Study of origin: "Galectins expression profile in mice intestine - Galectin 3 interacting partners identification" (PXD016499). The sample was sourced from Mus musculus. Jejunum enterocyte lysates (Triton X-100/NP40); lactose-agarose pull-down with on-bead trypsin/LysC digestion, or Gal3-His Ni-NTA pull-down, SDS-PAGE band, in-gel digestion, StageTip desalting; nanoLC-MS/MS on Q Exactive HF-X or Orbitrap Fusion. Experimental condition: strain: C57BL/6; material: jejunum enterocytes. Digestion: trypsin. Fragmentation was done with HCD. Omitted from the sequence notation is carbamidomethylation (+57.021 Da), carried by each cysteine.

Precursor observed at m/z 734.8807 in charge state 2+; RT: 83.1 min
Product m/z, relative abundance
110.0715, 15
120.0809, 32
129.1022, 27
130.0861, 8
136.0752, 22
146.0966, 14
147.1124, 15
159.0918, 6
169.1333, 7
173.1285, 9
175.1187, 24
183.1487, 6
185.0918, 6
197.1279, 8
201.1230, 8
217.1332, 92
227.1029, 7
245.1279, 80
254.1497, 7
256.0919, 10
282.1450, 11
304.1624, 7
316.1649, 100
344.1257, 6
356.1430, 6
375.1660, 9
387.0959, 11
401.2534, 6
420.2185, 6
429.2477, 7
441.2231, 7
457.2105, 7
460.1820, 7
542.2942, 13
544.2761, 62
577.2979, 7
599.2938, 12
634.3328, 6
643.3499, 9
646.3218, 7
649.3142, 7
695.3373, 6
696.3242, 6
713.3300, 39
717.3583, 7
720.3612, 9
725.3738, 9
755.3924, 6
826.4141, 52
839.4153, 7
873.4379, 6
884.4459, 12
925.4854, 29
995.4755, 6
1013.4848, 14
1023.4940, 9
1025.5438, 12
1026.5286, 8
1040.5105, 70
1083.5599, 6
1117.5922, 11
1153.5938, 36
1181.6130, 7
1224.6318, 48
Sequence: (+26.02)-AFALDVINSAHER [0.85]; or another sequence or form [0.15]
Mods: an acetaldehyde adduct on the N-terminus
Precursor error: -0.1 ppm
Matched intensity: 66%
Bond coverage: 10 of 12
Source protein: Inorganic pyrophosphatase 2, mitochondrial (Ppa2, Q91VM9)
Protein's organism: Mus musculus
Order not shown by the fragments: A1-F2, S9-A10
Annotated peaks: 316.1649 -> b3+, 217.1332 -> a2+, 245.1279 -> b2+, 1040.5105 -> y9+, 544.2761 -> b5+, 826.4141 -> y7+, 1224.6318 -> y11+, 713.3300 -> y6+, 1153.5938 -> y10+, 120.0809 -> imm(F), 925.4854 -> y8+, 175.1187 -> y1+, 110.0715 -> imm(H), 599.2938 -> y5+, 643.3499 -> b6+, 1023.4940 -> y9-NH3+, 429.2477 -> b4+, 441.2231 -> y3+, 304.1624 -> y2+, 577.2979 -> y10++, 401.2534 -> a4+